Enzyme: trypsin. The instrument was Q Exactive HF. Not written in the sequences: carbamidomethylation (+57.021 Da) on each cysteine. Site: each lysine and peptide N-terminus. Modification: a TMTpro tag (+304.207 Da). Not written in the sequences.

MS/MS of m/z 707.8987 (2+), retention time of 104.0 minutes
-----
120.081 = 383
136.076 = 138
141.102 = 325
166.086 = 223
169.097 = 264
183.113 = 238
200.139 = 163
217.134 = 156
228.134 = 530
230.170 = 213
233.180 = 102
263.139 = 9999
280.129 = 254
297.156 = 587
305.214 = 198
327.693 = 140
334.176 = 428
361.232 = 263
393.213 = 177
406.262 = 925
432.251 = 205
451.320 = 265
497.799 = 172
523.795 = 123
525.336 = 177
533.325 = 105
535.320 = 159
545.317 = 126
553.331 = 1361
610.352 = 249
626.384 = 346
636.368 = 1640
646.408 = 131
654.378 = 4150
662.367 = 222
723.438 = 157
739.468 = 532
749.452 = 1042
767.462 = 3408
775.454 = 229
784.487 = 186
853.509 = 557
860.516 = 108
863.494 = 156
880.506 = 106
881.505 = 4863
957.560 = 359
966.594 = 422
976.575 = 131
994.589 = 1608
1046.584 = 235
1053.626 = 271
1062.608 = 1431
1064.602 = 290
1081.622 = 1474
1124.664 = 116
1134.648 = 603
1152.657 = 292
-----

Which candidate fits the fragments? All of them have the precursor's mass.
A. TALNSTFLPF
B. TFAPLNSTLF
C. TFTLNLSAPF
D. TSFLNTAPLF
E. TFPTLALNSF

TFTLNLSAPF, candidate C. Ion matches (b and y): 4 for A, 3 for B, 11 for C, 2 for D and 3 for E.

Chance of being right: 99%
Ions assigned:
* 166.086 = y1
* 263.139 = y2
* 334.176 = y3
* 406.262 = b1
* 553.331 = b2
* 654.378 = b3
* 767.462 = b4
* 881.505 = b5
* 994.589 = b6
* 1081.622 = b7
* 1152.657 = b8
* 535.320 = b2-H2O
* 636.368 = b3-H2O
* 749.452 = b4-H2O
* 863.494 = b5-H2O
* 976.575 = b6-H2O
* 1064.602 = b7-NH3
* 1134.648 = b8-H2O
* 525.336 = a2
* 626.384 = a3
* 739.468 = a4
* 853.509 = a5
* 966.594 = a6
* 1053.626 = a7
* 1124.664 = a8
* 141.102 = internal-AP-CO
* 169.097 = internal-AP
* 200.139 = internal-LN-CO
* 228.134 = internal-LN
* 120.081 = imm(F)
* 305.214 = tag ion